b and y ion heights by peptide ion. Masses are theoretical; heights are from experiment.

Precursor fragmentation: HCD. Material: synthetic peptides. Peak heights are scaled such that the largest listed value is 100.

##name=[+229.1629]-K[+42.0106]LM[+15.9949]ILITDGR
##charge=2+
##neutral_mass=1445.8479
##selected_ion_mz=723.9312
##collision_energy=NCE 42
    [175.119]=18 = y1
    [232.140]=100 = y2
    [347.167]=4 = y3
    [400.276]=45 = b1
    [448.215]=5 = y4
    [513.360]=19 = b2
    [561.299]=3 = y5
    [660.395]=6 = b3
    [674.383]=4 = y6
    [773.479]=5 = b4
    [787.467]=5 = y7
    [886.563]=4 = b5

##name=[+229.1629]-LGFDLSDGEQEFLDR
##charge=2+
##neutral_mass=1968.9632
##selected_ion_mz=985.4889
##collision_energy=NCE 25
    [175.119]=71 = y1
    [290.146]=4 = y2
    [343.254]=34 = b1
    [400.276]=10 = b2
    [403.230]=4 = y3
    [547.344]=13 = b3
    [550.298]=19 = y4
    [662.371]=81 = b4
    [679.341]=3 = y5
    [775.455]=15 = b5
    [807.400]=19 = y6
    [862.487]=8 = b6
    [936.442]=2 = y7
    [977.514]=100 = b7
    [993.464]=96 = y8
    [1034.536]=3 = b8
    [1108.491]=6 = y9
    [1163.578]=18 = b9
    [1195.523]=12 = y10
    [1291.637]=5 = b10
    [1308.607]=53 = y11
    [1420.679]=15 = b11
    [1423.634]=10 = y12
    [1567.748]=5 = b12
    [1570.702]=5 = y13
    [1627.724]=18 = y14
    [1680.832]=2 = b13
    [1795.859]=24 = b14

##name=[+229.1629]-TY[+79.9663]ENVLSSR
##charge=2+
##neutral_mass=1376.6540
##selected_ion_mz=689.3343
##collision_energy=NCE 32
    [175.119]=100 = y1
    [262.151]=48 = y2
    [331.218]=36 = b1
    [349.183]=81 = y3
    [462.267]=64 = y4
    [561.336]=18 = y5
    [703.290]=37 = b3
    [804.421]=22 = y7
    [817.333]=83 = b4
    [916.401]=96 = b5
    [1029.486]=85 = b6
    [1047.451]=23 = y8

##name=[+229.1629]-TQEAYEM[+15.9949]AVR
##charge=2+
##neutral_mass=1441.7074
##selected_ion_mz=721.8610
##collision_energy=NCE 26
    [175.119]=100 = y1
    [331.218]=43 = b1
    [345.224]=9 = y3
    [459.276]=30 = b2
    [492.260]=62 = y4
    [588.319]=75 = b3
    [621.302]=11 = y5
    [659.356]=33 = b4
    [784.366]=13 = y6
    [822.419]=33 = b5
    [855.403]=37 = y7
    [951.462]=94 = b6
    [984.445]=18 = y8
    [1098.497]=25 = b7
    [1112.504]=36 = y9
    [1169.535]=36 = b8
    [1268.603]=52 = b9

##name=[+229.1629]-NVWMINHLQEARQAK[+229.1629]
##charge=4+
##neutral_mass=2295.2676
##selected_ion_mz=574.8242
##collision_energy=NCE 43
    [224.160]=3 = y2++
    [344.213]=76 = b1
    [366.240]=4 = y4++
    [376.276]=59 = y1
    [401.758]=20 = y5++
    [443.282]=100 = b2
    [447.313]=17 = y2
    [466.280]=4 = y6++
    [530.309]=15 = y7++
    [586.851]=20 = y8++
    [629.361]=83 = b3
    [655.381]=12 = y9++
    [712.402]=9 = y10++
    [760.401]=49 = b4
    [873.485]=12 = b5
    [931.552]=3 = y6
    [987.528]=6 = b6
    [1059.611]=4 = y7
    [1172.695]=3 = y8

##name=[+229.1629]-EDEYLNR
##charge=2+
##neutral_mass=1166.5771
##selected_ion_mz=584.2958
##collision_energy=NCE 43
    [175.119]=100 = y1
    [289.162]=13 = y2
    [359.213]=21 = b1
    [402.246]=14 = y3
    [474.240]=55 = b2
    [565.309]=23 = y4
    [603.282]=77 = b3
    [694.352]=32 = y5
    [766.346]=43 = b4
    [809.379]=11 = y6
    [879.430]=8 = b5

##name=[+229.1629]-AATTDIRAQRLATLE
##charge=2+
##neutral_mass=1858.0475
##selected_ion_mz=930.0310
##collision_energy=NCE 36
    [261.145]=4 = y2
    [301.207]=22 = b1
    [372.244]=13 = b2
    [473.292]=9 = b3
    [574.340]=4 = b4
    [585.851]=91 = y10++
    [643.365]=4 = y11++
    [657.378]=13 = b10++
    [689.367]=100 = b5
    [702.414]=4 = y6
    [749.439]=4 = b12++
    [799.962]=9 = b13++
    [802.451]=9 = b6
    [830.473]=4 = y7
    [856.504]=13 = b14++
    [901.510]=13 = y8
    [958.552]=4 = b7
    [1170.695]=26 = y10

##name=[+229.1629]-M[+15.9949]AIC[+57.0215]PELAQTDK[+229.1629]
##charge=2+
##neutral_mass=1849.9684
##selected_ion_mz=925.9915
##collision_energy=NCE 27
    [376.276]=100 = y1
    [377.206]=26 = b1
    [448.243]=19 = b2
    [491.303]=12 = y2
    [561.327]=39 = b3
    [565.816]=2 = y8++
    [592.350]=15 = y3
    [645.832]=3 = y9++
    [720.409]=11 = y4
    [721.357]=34 = b4
    [791.446]=17 = y5
    [904.530]=16 = y6
    [947.453]=7 = b6
    [1033.573]=2 = y7
    [1060.537]=6 = b7
    [1130.625]=37 = y8
    [1259.633]=3 = b9
    [1290.656]=22 = y9
    [1360.680]=1 = b10
    [1403.740]=5 = y10
    [1474.777]=8 = y11
    [1475.707]=12 = b11

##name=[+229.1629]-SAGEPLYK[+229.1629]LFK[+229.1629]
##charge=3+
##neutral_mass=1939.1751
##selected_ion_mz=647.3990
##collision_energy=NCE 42
    [317.202]=37 = b1
    [376.276]=65 = y1
    [388.239]=25 = b2
    [445.261]=30 = b3
    [497.347]=8 = y4++
    [523.344]=53 = y2
    [574.303]=100 = b4
    [578.878]=15 = y5++
    [635.420]=6 = y6++
    [636.428]=42 = y3
    [652.884]=28 = b8++
    [671.356]=12 = b5
    [683.947]=44 = y7++
    [709.426]=13 = b9++
    [748.468]=3 = y8++
    [776.979]=9 = y9++
    [782.961]=6 = b10++
    [784.440]=27 = b6
    [812.497]=5 = y10++
    [947.504]=16 = b7
    [993.686]=7 = y4
    [1156.749]=6 = y5
    [1366.886]=6 = y7

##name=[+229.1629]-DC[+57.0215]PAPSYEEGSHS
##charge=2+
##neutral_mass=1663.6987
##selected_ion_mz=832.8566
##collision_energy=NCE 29
    [243.109]=98 = y2
    [330.141]=23 = y3
    [345.197]=36 = b1
    [387.162]=43 = y4
    [505.228]=38 = b2
    [516.205]=27 = y5
    [602.281]=8 = b3
    [645.247]=8 = y6
    [673.318]=100 = b4
    [770.370]=3 = b5
    [780.335]=58 = b12++
    [808.311]=7 = y7
    [857.402]=22 = b6
    [895.343]=4 = y8
    [992.396]=28 = y9
    [1020.466]=21 = b7
    [1063.433]=2 = y10
    [1149.508]=36 = b8
    [1160.485]=13 = y11
    [1278.551]=34 = b9
    [1320.516]=8 = y12
    [1335.572]=22 = b10
    [1422.604]=55 = b11

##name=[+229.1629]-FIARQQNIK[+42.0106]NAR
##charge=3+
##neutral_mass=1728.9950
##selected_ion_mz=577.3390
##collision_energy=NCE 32
    [175.119]=100 = y1
    [246.156]=17 = y2
    [359.234]=42 = b4++
    [360.199]=25 = y3
    [377.239]=41 = b1
    [487.293]=12 = b6++
    [490.323]=47 = b2
    [530.305]=78 = y4
    [544.314]=39 = b7++
    [561.360]=38 = b3
    [585.329]=11 = y9++
    [600.856]=56 = b8++
    [620.847]=20 = y10++
    [643.389]=34 = y5
    [677.389]=32 = y11++
    [685.909]=44 = b9++
    [742.930]=64 = b10++
    [757.432]=42 = y6
    [778.449]=43 = b11++
    [885.490]=16 = y7
    [1013.549]=18 = y8

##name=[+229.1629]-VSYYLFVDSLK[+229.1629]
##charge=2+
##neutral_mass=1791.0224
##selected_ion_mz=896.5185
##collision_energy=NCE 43
    [329.239]=91 = b1
    [376.276]=84 = y1
    [416.271]=100 = b2
    [489.360]=19 = y2
    [576.392]=66 = y3
    [579.334]=71 = b3
    [691.419]=19 = y4
    [742.397]=67 = b4
    [790.487]=11 = y5
    [855.481]=36 = b5
    [937.556]=10 = y6
    [1002.550]=14 = b6
    [1050.640]=5 = y7
    [1101.618]=3 = b7
    [1213.703]=2 = y8
    [1216.645]=7 = b8
    [1303.677]=1 = b9
    [1463.798]=1 = y10

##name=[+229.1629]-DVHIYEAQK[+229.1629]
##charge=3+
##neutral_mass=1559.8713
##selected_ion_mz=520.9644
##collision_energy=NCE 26
    [252.671]=4 = y2++
    [291.166]=84 = b3++
    [345.197]=15 = b1
    [347.708]=89 = b4++
    [376.276]=42 = y1
    [429.240]=45 = b5++
    [434.242]=9 = y5++
    [444.266]=6 = b2
    [490.784]=5 = y6++
    [493.761]=100 = b6++
    [504.334]=52 = y2
    [529.279]=44 = b7++
    [575.371]=81 = y3
    [581.324]=78 = b3
    [593.309]=15 = b8++
    [608.848]=11 = y8++
    [694.409]=27 = b4
    [704.414]=61 = y4
    [867.477]=55 = y5

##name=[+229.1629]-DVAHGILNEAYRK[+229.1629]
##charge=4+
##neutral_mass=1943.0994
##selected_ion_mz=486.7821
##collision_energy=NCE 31
    [326.684]=27 = b4++
    [345.197]=6 = b1
    [355.195]=32 = b5++
    [376.276]=18 = y1
    [383.742]=9 = y4++
    [411.737]=8 = b6++
    [444.266]=13 = b2
    [468.279]=6 = b7++
    [477.275]=20 = y10+++
    [505.285]=11 = y6++
    [515.303]=55 = b3
    [525.301]=4 = b8++
    [533.977]=3 = y12+++
    [561.827]=41 = y7++
    [589.822]=6 = b9++
    [618.369]=20 = y8++
    [646.880]=100 = y9++
    [709.383]=3 = b5
    [715.409]=5 = y10++